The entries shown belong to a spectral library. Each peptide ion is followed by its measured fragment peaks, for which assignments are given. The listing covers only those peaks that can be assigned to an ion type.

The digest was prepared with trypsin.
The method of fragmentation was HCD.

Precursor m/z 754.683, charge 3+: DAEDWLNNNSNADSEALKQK
<peaks>
159.08 ... 100 [a(2)+]
159.09 ... 45 [imm. W]
187.07 ... 69 [b(2)+]
229.09 ... 10 [int. NN]
245.08 ... 14 [int. ED]
257.16 ... 12 [y(2)-H2O+]
258.15 ... 11 [y(2)-NH3+]
275.17 ... 14 [y(2)+]
298.10 ... 12 [b(3)-H2O+]
302.12 ... 17 [int. DW]
316.11 ... 18 [b(3)+]
403.27 ... 24 [y(3)+]
413.14 ... 11 [b(4)-H2O+]
431.15 ... 28 [b(4)+]
587.39 ... 18 [y(5)+]
617.23 ... 9 [b(5)+]
709.85 ... 15 [y(13)++]
758.36 ... 24 [y(14)-NH3++]
766.87 ... 30 [y(14)++]
803.47 ... 24 [y(7)+]
814.90 ... 11 [y(15)-NH3++]
823.41 ... 27 [y(15)++]
823.91 ... 32 [y(15)++ M+1]
918.49 ... 15 [y(8)+]
989.52 ... 21 [y(9)+]
1304.64 ... 12 [y(12)+]
1305.65 ... 14 [y(12)+ M+1]
</peaks>
Posterior probability: 0.99

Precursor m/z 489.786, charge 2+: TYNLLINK
<peaks>
129.10 ... 35 [y(1)-H2O+]
130.09 ... 14 [y(1)-NH3+]
136.08 ... 70 [imm. Y]
147.11 ... 35 [y(1)+]
237.12 ... 100 [a(2)+]
244.13 ... 11 [y(2)-NH3+]
261.16 ... 23 [y(2)+]
265.12 ... 12 [b(2)+]
341.22 ... 20 [int. NLL]
357.22 ... 14 [y(3)-NH3+]
374.24 ... 15 [y(3)+]
487.33 ... 12 [y(4)+]
600.41 ... 8 [y(5)+]
714.45 ... 25 [y(6)+]
</peaks>
Posterior probability: 0.99